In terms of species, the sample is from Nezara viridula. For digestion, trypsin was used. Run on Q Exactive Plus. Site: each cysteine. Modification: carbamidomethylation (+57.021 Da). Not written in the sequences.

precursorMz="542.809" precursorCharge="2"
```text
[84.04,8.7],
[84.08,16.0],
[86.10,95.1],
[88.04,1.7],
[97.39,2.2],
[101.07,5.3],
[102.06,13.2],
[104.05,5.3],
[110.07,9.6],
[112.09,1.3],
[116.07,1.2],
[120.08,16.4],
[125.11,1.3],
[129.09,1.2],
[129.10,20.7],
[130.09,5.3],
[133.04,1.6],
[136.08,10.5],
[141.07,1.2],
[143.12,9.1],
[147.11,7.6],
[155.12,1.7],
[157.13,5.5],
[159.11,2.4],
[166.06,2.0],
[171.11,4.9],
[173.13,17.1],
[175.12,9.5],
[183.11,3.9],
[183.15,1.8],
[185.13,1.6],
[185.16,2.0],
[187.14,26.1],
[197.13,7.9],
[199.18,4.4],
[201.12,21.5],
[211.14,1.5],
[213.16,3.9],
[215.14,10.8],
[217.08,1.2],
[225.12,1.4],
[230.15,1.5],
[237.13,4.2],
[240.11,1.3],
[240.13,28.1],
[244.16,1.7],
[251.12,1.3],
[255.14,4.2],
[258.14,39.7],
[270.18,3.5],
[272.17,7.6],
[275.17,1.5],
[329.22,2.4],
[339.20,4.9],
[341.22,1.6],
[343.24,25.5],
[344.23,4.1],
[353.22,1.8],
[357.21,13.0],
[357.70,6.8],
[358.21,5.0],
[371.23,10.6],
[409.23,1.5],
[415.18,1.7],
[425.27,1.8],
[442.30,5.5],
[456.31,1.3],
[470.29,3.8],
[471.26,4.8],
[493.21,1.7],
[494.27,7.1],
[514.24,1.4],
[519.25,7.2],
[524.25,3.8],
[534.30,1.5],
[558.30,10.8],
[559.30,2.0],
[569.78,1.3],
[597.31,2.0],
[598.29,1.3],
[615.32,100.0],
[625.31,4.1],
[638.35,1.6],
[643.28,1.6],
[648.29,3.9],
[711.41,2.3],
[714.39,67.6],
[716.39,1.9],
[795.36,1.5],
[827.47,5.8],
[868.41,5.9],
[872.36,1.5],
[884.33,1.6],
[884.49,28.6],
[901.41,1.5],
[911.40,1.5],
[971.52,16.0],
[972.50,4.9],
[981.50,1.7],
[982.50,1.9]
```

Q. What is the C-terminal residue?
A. R = arginine.

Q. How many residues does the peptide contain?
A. The peptide is 11 residues long.

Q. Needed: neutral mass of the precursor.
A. 1083.603 Da = 2 × (m/z − 1.00728).

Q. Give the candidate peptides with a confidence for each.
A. LSGLVGSQAPR [high]

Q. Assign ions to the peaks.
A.
* 175.12 = y1+
* 272.17 = y2+
* 471.26 = y4+
* 558.30 = y5+
* 615.32 = y6+
* 714.39 = y7+
* 357.70 = y7++
* 827.47 = y8+
* 884.49 = y9+
* 971.52 = y10+
* 201.12 = b2+
* 258.14 = b3+
* 371.23 = b4+
* 470.29 = b5+
* 255.14 = y2-NH3+
* 597.31 = y6-H2O+
* 598.29 = y6-NH3+
* 183.11 = b2-H2O+
* 240.13 = b3-H2O+
* 353.22 = b4-H2O+
* 173.13 = a2+
* 230.15 = a3+
* 343.24 = a4+
* 442.30 = a5+
* 534.30 = precursor-NH3++
* 143.12 = GL-CO internal
* 171.11 = GL internal
* 185.16 = LV-CO internal
* 213.16 = LV internal
* 270.18 = GLV internal
* 357.21 = SGLV internal
* 84.04 = imm(Q-NH3)
* 86.10 = imm(L/I)
* 101.07 = imm(Q)
* 112.09 = imm(R-NH3)